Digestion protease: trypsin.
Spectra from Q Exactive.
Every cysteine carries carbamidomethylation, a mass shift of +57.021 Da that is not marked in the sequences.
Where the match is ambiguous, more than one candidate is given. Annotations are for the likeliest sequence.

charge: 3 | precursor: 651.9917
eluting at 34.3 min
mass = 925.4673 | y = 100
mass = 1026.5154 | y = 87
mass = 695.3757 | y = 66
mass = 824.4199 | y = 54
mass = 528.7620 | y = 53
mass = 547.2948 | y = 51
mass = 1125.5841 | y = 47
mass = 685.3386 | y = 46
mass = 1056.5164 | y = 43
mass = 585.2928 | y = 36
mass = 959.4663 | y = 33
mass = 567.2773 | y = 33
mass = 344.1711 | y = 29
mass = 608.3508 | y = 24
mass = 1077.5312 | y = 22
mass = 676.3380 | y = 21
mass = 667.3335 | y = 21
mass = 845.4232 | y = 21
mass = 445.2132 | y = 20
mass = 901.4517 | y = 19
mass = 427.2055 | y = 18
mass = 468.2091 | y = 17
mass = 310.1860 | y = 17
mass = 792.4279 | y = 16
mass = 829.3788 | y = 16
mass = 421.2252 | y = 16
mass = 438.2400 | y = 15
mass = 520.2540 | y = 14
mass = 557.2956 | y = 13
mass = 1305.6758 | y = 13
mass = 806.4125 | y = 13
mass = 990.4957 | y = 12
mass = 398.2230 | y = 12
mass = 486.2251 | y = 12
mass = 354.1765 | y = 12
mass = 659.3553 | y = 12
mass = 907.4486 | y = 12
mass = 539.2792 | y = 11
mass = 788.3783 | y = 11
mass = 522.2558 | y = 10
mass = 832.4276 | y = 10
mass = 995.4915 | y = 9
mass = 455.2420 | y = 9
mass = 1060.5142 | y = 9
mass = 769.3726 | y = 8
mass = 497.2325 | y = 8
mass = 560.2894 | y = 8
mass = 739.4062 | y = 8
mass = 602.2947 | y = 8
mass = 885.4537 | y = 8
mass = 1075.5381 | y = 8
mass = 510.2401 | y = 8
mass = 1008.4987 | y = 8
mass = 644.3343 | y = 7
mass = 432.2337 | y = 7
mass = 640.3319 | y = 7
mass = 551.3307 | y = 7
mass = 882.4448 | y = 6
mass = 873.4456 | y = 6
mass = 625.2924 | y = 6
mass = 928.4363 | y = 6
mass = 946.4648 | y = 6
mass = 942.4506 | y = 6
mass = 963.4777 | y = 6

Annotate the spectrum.
y3 (438.24), int(PM(+15.99)VT) (445.21), b4-H2O (468.21), b4 (486.23), a5 (557.30), b5-H2O (567.28), b5 (585.29), y5 (608.35), y12-H2O(2+) (676.34), y12(2+) (685.34), y6 (695.38), y7-H2O (806.41), y7 (824.42), b7 (829.38), y8-H2O (907.45), y8 (925.47), b8 (928.44), y9-H2O (1008.50), y9 (1026.52), y10 (1125.58), y12-CH4SO (1305.68)

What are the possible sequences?
ELENVPM(+15.99)VTTESGLQYK
Chance of being right: 99%
Competing matches: none in contention

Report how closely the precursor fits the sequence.
Since the calculated m/z is 651.9873, the error works out to +6.7 ppm.

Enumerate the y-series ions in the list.
y3, y5, y6, y7, y8, y9, y10 and y12.

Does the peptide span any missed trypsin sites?
Zero.

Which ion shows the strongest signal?
m/z 925.4673 is y8: the last 8 residues (TESGLQYK), charge 1+.